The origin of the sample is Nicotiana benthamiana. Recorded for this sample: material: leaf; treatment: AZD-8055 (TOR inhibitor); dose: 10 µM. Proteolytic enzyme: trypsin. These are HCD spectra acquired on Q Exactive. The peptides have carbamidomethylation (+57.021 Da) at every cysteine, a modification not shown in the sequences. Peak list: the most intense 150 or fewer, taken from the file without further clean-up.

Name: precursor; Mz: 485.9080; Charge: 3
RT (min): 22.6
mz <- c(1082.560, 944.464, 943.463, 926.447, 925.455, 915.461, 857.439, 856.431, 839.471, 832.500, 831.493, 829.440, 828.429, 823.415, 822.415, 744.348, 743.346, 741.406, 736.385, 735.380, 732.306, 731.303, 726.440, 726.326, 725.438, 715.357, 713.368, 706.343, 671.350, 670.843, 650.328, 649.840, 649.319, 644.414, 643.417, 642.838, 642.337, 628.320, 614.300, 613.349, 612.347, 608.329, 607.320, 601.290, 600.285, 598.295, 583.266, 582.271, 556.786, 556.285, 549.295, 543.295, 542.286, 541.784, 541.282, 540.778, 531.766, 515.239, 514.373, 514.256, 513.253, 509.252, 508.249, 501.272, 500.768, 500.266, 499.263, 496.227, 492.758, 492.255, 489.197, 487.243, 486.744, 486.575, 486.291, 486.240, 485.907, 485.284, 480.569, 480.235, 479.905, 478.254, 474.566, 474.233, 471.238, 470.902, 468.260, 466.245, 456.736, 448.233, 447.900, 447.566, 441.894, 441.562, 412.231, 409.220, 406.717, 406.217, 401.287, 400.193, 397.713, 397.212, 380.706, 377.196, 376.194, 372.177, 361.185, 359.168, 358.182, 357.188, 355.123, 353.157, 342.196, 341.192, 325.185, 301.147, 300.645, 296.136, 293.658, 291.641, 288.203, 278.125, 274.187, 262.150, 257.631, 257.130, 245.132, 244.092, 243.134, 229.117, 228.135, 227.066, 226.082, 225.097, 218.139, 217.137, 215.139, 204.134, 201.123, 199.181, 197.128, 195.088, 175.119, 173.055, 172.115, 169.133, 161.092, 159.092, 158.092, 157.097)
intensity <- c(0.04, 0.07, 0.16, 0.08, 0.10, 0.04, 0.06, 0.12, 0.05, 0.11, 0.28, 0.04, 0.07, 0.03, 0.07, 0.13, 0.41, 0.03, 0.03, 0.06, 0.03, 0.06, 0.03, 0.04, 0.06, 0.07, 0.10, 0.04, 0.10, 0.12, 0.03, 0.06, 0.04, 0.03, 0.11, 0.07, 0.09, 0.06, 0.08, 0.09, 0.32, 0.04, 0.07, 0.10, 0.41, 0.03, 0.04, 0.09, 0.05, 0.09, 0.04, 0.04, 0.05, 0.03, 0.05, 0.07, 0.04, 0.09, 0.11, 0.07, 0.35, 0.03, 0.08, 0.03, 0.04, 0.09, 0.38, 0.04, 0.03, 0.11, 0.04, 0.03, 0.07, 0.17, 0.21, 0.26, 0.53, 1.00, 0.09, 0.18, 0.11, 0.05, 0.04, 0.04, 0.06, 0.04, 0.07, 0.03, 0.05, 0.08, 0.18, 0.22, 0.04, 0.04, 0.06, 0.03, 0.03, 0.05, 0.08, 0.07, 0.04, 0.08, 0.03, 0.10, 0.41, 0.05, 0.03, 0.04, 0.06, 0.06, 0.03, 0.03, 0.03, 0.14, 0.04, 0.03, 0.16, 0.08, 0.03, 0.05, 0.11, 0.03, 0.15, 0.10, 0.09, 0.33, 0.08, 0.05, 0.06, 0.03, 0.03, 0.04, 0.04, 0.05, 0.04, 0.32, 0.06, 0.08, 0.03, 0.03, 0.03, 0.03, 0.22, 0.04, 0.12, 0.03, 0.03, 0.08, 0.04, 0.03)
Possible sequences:
- N(deam)GWRVELSHNSR [99%]
Modifications: deamidation on N1; Chemical formula: C61H94N22O20; Bond coverage: 11 of 11; Observed mass: 1454.702 Da; Stretches of unproven order: none
Peaks accounted for: y1-NH3 at 158.092; imm W at 159.092; b2 at 173.055; y1 at 175.119; internal LS at 201.123; internal EL-CO at 215.139; internal SH at 225.097; internal VE at 229.117; internal EL at 243.134; y4 2+ at 257.130; y4 2+ isotope at 257.631; y2 at 262.150; y5-H2O 2+ at 291.641; y5 2+ at 300.645; y5 2+ isotope at 301.147; y6 2+ at 357.188; y3-H2O at 358.182; y3-NH3 at 359.168; b6 2+ at 372.177; y3 at 376.194; y3 isotope at 377.196; y11 3+ at 447.566; y11 3+ isotope at 447.900; y11 3+ 2nd isotope at 448.233; y8 2+ at 471.238; parent-H2O 3+ at 479.905; parent-NH3 3+ at 480.235; parent-NH3 3+ isotope at 480.569; parent 3+ at 485.907; parent 3+ isotope at 486.240; parent 3+ 2nd isotope at 486.575; a4 at 487.243; y4-NH3 at 496.227; y4 at 513.253; y4 isotope at 514.256; b4 at 515.239; y9-NH3 2+ at 540.778; y9-NH3 2+ isotope at 541.282; y9-NH3 2+ 2nd isotope at 541.784; y9 2+ at 549.295; y5-H2O at 582.271; y5 at 600.285; y5 isotope at 601.290; b5 at 614.300; y10 2+ at 642.337; y10 2+ isotope at 642.838; y11 2+ at 670.843; y11 2+ isotope at 671.350; y6 at 713.368; a6 at 715.357; b6-NH3 at 726.326; b6 at 743.346; b6 isotope at 744.348; b7 at 856.431; b7 isotope at 857.439; a8 at 915.461; b8-H2O at 925.455; b8 at 943.463; b8 isotope at 944.464